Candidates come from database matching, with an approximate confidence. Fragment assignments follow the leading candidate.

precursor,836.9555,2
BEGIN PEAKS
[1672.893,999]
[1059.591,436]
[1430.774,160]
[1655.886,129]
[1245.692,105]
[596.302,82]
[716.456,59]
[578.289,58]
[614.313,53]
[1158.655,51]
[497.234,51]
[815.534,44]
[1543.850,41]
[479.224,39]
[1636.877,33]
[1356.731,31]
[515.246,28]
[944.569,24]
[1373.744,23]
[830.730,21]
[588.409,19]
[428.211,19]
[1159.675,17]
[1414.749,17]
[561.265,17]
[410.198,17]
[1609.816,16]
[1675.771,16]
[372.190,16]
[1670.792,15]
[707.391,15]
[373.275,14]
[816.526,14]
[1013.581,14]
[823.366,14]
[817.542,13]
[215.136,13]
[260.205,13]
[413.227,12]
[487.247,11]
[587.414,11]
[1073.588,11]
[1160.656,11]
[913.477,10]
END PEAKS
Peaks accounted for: y3 (373.275), y4 (587.414), y5 (716.456), y6 (815.534), y7 (944.569), y8 (1059.591), y9 (1158.655), y10 (1245.692), y11 (1373.744), y12 (1430.774), y13 (1543.850), b4 (428.211), b5 (515.246), b6 (614.313), y11-NH3 (1356.731), y12-NH3 2+ (707.391), b4-H2O (410.198), b5-H2O (497.234), b6-H2O (596.302), a2 (215.136), a5 (487.247), parent (1672.893)
Peptide call: EIGQSVDEVEK[+86.0368]LIK
Certainty: 85%
Formula: C73H125N17O27 | Monoisotopic mass: 1671.8931 Da | Matched intensity: 81% | Bonds covered: 11 of 13 | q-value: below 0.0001 | From protein: Spectrin beta chain, non-erythrocytic 1 (Sptbn1, Q62261) | Observed mass: 1671.896 Da | Residues the ladder does not order: L12-K14

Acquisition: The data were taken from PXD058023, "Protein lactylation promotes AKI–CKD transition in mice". The origin of the sample is Mus musculus. Kidney tissue ground in liquid nitrogen and lysed in 8 M urea with deacetylase inhibitors (NAM, TSA). Proteins reduced with DTT, alkylated with iodoacetamide and digested with trypsin. Lactyl-lysine peptides enriched, analysed by LC-MS/MS on a timsTOF Pro. Sample details: material: kidney. Enzyme: trypsin. The peptides were measured on timsTOF Pro. Processing: isotope clusters collapsed and converted to charge 1; other peaks left as measured.